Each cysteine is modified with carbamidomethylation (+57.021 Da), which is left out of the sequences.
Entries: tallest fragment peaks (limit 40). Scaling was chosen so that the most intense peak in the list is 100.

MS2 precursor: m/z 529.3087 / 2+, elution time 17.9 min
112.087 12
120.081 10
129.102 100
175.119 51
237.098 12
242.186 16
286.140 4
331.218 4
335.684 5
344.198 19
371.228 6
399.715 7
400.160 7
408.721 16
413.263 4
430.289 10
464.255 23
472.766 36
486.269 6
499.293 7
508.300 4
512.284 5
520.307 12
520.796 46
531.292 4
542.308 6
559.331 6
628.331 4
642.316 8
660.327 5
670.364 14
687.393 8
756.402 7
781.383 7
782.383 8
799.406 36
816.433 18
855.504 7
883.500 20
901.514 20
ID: LKEQEVRR
Probability correct: 0.99
Other possibilities: nothing close
Source protein: NADH dehydrogenase [ubiquinone] 1 beta subcomplex subunit 5, mitochondrial (Ndufb5, Q9CQH3)
Residues: 151-158
Organism: Mus musculus
Observed mass: 1056.603 Da
Order taken from the database: none
Peak annotations:
112.087 12 immonium R-NH3
120.081 10 unknown
129.102 100 unknown
175.119 51 y1+
237.098 12 unknown
242.186 16 b2+
286.140 4 unknown
331.218 4 y2+
335.684 5 y5-NH3++
344.198 19 y5++
371.228 6 b3+
399.715 7 y6-H2O++
400.160 7 unknown
408.721 16 y6++
413.263 4 y3-NH3+
430.289 10 y3+
464.255 23 y7-NH3++
472.766 36 y7++
486.269 6 unknown
499.293 7 b4+
508.300 4 unknown
512.284 5 unknown
520.307 12 prec-H2O++
520.796 46 prec-NH3++
531.292 4 unknown
542.308 6 y4-NH3+
559.331 6 y4+
628.331 4 b5+
642.316 8 unknown
660.327 5 unknown
670.364 14 y5-NH3+
687.393 8 y5+
756.402 7 unknown
781.383 7 unknown
782.383 8 unknown
799.406 36 y6-NH3+
816.433 18 y6+
855.504 7 a7+
883.500 20 b7+
901.514 20 unknown

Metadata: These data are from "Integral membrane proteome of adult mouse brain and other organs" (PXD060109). Sample origin: Mus musculus. Sample details: genotype: wild type; material: kidney; extract: integral membrane fraction (carbonate-extracted); time: adult. Proteins were subjected to digestion with trypsin.